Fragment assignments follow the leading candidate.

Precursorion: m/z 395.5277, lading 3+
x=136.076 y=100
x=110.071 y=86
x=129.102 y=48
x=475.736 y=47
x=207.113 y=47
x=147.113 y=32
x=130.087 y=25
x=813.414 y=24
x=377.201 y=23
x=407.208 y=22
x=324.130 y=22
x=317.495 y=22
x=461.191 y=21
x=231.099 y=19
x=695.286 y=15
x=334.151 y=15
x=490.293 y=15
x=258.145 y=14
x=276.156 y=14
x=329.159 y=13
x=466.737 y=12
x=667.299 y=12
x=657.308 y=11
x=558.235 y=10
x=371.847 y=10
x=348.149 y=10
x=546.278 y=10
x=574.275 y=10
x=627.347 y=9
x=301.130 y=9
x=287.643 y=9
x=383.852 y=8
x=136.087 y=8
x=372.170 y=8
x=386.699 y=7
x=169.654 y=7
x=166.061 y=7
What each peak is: 110.071 [H immonium], 129.102 [y1-H2O], 130.087 [y1-NH3], 136.076 [Y immonium], 147.113 [y1], 207.113 [a2], 231.099 [int(TE)], 258.145 [y2-H2O], 276.156 [y2], 301.130 [int(YH)], 317.495 [y8^3], 324.130 [int(HGE)], 348.149 [b6^2], 371.847 [y9^3], 372.170 [b3], 377.201 [y3], 407.208 [y7^2], 461.191 [int(HGEH)], 466.737 [y8-H2O^2], 475.736 [y8^2], 490.293 [y4], 558.235 [b5], 627.347 [y5], 667.299 [a6], 695.286 [b6], 813.414 [y7]
Candidate peptides:
- AYHGEHLTEK [confident, 99%]
Molecular formula: C52H77N15O17
Error: -0.8 ppm
Cleavages seen: 8 of 9
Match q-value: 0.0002
From protein: Small ribosomal subunit protein uS4m (NAM9, P27929)
Residues: 54-63
Neutral mass: 1183.561 Da

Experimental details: The sample was prepared from Saccharomyces cerevisiae. The study asks how assembly of respiratory complex IV and ATP synthase (complex V) is coordinated in yeast mitochondria, identifying the protein Mra1 as a brake on complex IV assembly. Mitochondria from wild-type and knockout yeast were analysed by complexome profiling (blue-native gel slices) and by differential label-free proteomics of triplicate mitochondrial preparations. The sample: material: mitochondria. Protein cleavage by trypsin. The measurements were made on Orbitrap Exploris 480.